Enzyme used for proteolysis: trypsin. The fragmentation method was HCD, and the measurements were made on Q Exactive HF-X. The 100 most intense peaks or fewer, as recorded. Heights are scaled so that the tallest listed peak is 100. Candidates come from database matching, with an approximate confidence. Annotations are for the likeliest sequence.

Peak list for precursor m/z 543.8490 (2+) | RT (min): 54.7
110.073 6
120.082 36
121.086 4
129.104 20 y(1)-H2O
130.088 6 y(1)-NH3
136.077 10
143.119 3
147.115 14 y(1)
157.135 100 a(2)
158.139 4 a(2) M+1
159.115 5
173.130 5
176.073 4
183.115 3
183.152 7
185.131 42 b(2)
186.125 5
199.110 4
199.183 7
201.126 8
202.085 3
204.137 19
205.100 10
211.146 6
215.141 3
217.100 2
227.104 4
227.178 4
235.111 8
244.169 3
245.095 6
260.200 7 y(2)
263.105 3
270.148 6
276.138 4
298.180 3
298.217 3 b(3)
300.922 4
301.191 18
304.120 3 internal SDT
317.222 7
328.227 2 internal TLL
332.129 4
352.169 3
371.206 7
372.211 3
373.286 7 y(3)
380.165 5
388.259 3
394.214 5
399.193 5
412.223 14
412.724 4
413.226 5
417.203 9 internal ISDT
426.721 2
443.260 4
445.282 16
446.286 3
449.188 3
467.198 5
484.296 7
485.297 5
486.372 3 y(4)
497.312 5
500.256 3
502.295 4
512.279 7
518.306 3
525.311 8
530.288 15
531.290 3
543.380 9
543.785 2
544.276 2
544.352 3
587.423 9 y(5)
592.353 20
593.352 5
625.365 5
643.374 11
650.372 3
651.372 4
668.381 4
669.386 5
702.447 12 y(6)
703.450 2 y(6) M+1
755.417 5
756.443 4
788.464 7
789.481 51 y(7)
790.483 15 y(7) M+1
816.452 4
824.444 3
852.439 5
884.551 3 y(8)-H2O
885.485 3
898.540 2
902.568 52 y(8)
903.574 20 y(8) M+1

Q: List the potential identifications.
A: AIISDTLLLK
Assignment confidence: very strong, 99%

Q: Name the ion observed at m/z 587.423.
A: m/z 587.423 is labelled y(5), which refers to the last 5 residues (TLLLK), charge 1+.

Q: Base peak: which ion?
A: The ion observed at m/z 157.135 is a(2). It represents the first 2 residues (AI), charge 1+, minus CO.

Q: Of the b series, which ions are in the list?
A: b2 and b3.

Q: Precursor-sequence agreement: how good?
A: Error in ppm: +12.7 (calculated m/z 543.8421).